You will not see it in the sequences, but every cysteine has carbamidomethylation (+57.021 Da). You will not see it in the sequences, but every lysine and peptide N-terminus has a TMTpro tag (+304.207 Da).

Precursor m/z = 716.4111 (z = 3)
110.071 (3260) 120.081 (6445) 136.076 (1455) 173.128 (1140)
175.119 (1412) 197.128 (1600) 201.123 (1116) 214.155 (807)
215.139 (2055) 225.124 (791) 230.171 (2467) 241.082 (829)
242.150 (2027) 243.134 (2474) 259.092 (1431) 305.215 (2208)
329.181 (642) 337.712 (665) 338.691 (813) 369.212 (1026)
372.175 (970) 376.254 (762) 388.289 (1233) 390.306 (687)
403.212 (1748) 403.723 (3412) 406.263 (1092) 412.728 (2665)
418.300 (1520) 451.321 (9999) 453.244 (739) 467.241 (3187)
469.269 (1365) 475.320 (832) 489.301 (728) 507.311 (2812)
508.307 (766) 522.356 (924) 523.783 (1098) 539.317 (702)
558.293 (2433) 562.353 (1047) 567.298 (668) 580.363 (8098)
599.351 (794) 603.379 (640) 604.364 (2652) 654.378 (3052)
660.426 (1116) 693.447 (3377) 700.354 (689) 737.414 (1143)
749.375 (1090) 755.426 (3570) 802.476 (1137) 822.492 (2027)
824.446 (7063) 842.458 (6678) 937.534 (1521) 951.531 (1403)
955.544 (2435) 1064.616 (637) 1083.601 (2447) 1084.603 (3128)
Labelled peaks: y1 +K (451.321) | y2 +E (580.363) | y3 +L (693.447) | y4 +E (822.492) | y5 +E (951.531) | y6 +L (1064.616) | b1 +T (406.263) | b2 +T (507.311) | b3 +F (654.378) | b4 +T (755.426) | b5 +S (842.458) | b6 +L (955.544) | b7 +Q (1083.601) | y2-H2O (562.353) | b2-H2O (489.301) | b4-H2O (737.414) | b5-H2O (824.446) | b6-H2O (937.534) | internal SL-CO (173.128) | internal SL (201.123) | internal LQ-CO (214.155) | internal LE-CO (215.139) | internal LE-H2O (225.124) | internal EE-H2O (241.082) | internal LQ (242.150) | internal LE (243.134) | internal EE (259.092) | internal SLQ (329.181) | internal LEE (372.175) | imm(F) (120.081) | whole tag (305.215) | b7 M+1 (1084.603)
Proposed sequence: TTFTSLQLEELEK
Estimated confidence: 99%
PTMs: only the fixed ones
Formula: C84[13C]14H161N17[15N]4O31
Backbone bonds with an ion: 12 of 12
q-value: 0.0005
Precursor neutral mass: 2146.211 Da
Order taken from the database: none

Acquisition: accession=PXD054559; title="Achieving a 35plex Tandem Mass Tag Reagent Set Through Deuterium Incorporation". Source species: Homo sapiens. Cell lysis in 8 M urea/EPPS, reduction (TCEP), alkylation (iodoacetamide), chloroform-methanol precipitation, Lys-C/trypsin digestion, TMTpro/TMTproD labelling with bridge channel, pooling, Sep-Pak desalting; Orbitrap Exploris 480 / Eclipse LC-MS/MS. The sample: material: cells. The proteins underwent trypsin digestion. The fragments were produced by HCD.